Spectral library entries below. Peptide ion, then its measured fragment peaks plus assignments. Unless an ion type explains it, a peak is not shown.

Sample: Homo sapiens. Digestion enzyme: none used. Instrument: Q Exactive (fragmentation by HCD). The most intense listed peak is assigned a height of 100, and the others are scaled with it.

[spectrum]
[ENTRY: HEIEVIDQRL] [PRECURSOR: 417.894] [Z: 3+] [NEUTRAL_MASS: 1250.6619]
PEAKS
102.055,27 <immonium E>
110.072,36 <immonium H>
132.102,29 <y1>
267.108,30 <b2>
288.203,25 <y2>
380.192,21 <b3>
416.261,82 <y3>
509.235,67 <b4>
531.289,100 <y4>
580.308,14 <a5>
608.304,59 <b5>
644.373,29 <y5>
ID confidence: 99%